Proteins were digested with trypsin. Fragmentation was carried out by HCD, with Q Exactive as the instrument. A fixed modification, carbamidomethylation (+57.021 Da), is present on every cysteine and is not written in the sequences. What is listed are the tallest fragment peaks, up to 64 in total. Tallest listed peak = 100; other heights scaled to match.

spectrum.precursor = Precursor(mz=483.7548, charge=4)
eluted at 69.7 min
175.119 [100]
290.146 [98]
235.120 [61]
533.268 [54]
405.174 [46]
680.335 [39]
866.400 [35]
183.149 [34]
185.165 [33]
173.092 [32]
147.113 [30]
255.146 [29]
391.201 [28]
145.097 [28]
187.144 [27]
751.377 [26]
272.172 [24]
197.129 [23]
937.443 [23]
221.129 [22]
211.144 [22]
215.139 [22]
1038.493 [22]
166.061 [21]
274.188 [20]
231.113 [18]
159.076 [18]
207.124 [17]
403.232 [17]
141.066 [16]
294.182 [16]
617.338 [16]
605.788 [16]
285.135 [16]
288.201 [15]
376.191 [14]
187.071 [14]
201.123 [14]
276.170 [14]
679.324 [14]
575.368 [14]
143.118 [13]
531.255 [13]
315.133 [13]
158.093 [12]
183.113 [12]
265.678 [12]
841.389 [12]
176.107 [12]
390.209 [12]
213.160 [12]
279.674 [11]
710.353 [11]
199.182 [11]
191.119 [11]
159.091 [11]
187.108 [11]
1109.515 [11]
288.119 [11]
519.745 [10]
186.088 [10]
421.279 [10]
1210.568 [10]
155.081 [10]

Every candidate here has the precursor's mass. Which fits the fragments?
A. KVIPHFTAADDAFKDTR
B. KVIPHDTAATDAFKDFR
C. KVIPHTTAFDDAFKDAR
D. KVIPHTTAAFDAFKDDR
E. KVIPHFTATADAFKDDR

Candidate E: KVIPHFTATADAFKDDR.

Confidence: near certain
Peak annotations: {"175.119": "y1+", "290.146": "y2+", "405.174": "y3+", "533.268": "y4+", "680.335": "y5+", "751.377": "y6+", "376.191": "y6++", "866.400": "y7+", "937.443": "y8+", "1038.493": "y9+", "519.745": "y9++", "1109.515": "y10+", "1210.568": "y11+", "605.788": "y11++", "679.324": "y12++", "531.255": "y14+++", "575.368": "b5+", "158.093": "y1-NH3+", "211.144": "b2-NH3+", "421.279": "b4-NH3+", "279.674": "b5-NH3++", "145.097": "internal-TA-CO", "155.081": "internal-TA-H2O", "159.076": "internal-AD-CO", "173.092": "internal-TA", "185.165": "internal-VI-CO", "187.071": "internal-AD", "207.124": "internal-PH-CO", "213.160": "internal-VI", "235.120": "internal-PH", "276.170": "internal-FK", "285.135": "internal-HF", "288.119": "internal-TAD", "391.201": "internal-FKD"}